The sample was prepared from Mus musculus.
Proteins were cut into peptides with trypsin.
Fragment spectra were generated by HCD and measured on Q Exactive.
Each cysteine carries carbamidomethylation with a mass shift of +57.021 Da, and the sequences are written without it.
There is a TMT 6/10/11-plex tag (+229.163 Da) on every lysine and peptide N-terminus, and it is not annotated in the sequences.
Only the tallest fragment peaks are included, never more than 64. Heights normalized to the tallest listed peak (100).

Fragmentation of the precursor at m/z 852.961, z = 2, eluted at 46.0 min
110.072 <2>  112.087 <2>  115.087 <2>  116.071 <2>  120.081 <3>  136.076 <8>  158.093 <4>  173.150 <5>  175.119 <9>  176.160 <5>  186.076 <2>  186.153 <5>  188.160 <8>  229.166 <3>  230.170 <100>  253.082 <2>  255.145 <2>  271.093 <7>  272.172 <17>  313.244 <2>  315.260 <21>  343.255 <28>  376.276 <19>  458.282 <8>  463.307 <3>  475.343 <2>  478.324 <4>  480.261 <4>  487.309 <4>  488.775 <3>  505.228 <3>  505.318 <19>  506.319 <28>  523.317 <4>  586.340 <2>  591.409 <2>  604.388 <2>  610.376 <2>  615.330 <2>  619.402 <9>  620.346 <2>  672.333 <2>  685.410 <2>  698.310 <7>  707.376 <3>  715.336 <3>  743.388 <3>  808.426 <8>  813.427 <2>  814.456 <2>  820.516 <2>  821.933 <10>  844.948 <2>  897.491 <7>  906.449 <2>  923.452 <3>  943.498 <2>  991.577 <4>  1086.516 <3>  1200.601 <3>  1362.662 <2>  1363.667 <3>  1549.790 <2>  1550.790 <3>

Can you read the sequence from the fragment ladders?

Charge 2+ and m/z 852.961 put the neutral mass of the precursor at 1703.907 Da.

y ladder, read from the C-terminal end, beginning with water plus a proton (19.018):
y1 376.276: +357.258 = K(+229.16)
y2 505.318: +129.042 = E
y3 620.346: +115.028 = D
y4 707.376: +87.030 = S
y5 808.426: +101.050 = T
y6 923.452: +115.026 = D
y7 1086.516: +163.064 = Y
y9 1362.662: +276.146 = a gap that could be L/I + Y
Step from the last y ion to MH+: 342.25 = L/I with the terminal +229.16

Reading the b ions from the N-terminus, with a proton (1.007) as the start:
b1 343.255: +342.248 = L/I with the terminal +229.16
b2 506.319: +163.064 = Y
b3 619.402: +113.083 = L/I
b5 897.491: +278.089 = a gap that could be D + Y, or F + M, or M + M(+15.99)
b(n) 1200.601: +303.110 = an unassigned stretch
Last b -> MH+ - H2O (whole peptide): 486.30 = a gap that could be E + K(+229.16)

The match is IYLYDTSDEK (calculated mass 1703.902 Da). These steps cannot tell L from I.

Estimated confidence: secure, 99%
Assigned peaks: 136.08 = imm. Y; 230.17 = tag ion; 315.26 = a1; 343.26 = b1; 376.28 = y1; 478.32 = a2; 487.31 = y2-H2O; 505.32 = y2; 506.32 = b2; 591.41 = a3; 619.40 = b3; 620.35 = y3; 707.38 = y4; 808.43 = y5; 897.49 = b5; 923.45 = y6; 1086.52 = y7; 1200.60 = b8; 1362.66 = y9; 1363.67 = y9 M+1